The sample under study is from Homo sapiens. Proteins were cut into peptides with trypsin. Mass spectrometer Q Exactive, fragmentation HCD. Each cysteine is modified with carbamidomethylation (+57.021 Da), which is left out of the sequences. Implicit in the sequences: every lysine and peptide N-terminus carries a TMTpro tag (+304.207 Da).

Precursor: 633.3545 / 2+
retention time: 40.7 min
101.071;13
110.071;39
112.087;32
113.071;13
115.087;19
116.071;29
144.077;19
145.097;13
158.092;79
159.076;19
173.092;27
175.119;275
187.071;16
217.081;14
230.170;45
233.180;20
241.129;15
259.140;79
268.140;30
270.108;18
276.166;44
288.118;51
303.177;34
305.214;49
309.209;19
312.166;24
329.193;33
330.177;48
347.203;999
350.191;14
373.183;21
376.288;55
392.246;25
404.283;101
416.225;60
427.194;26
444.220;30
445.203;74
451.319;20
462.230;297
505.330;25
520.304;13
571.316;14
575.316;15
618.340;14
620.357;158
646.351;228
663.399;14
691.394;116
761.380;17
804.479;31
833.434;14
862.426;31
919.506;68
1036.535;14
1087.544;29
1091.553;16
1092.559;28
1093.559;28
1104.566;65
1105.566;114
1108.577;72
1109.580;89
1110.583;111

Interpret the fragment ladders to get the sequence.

The neutral mass calculated from the precursor m/z 633.3545 and charge 2+ is 1264.694 Da.

Series: y; read from: C-terminus; start: water plus a proton (19.018):
y1 175.119: +156.101 = R
y2 276.166: +101.047 = T
y3 347.203: +71.037 = A
y4 462.230: +115.027 = a mass that would fit D
y5 575.316: +113.086 = L/I
y6 646.351: +71.035 = A
y7 761.380: +115.029 = D
y8 862.426: +101.046 = T
MH+ minus the last y ion: 403.28 = V with the terminal +304.21

b series, reading in from the N-terminus, initial value a proton (1.007):
b1 404.283: +403.276 = V with the terminal +304.21
b2 505.330: +101.047 = T
b3 620.357: +115.027 = D
b4 691.394: +71.037 = A
b5 804.479: +113.085 = L/I
b6 919.506: +115.027 = a mass that would fit D
Remainder from the last b ion to MH+ minus water: 328.19 = a gap (residues unknown)

Combined: VTDAL[gap 115.027]ATR. These steps give only the mass of each gap. L is written for L/I.

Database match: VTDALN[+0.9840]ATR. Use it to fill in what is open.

- N[+0.9840]: calculated 115.027, observed 115.027
Its calculated mass is 1264.695 Da, and the precursor gives 1264.694.

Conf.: 99%
Identified fragments:
  175.119 y1 +R
  276.166 y2 +T
  347.203 y3 +A
  462.230 y4 +N[+0.9840]
  575.316 y5 +L
  646.351 y6 +A
  761.380 y7 +D
  862.426 y8 +T
  404.283 b1 +V
  505.330 b2 +T
  620.357 b3 +D
  691.394 b4 +A
  804.479 b5 +L
  919.506 b6 +N[+0.9840]
  158.092 y1-NH3
  259.140 y2-NH3
  329.193 y3-H2O
  330.177 y3-NH3
  444.220 y4-H2O
  445.203 y4-NH3
  376.288 a1
  663.399 a4
  145.097 internal AT-CO
  159.076 internal DA-CO
  173.092 internal AT
  187.071 internal DA
  217.081 internal TD
  270.108 internal TDA-H2O
  288.118 internal TDA
  112.087 imm R-NH3
  305.214 tag ion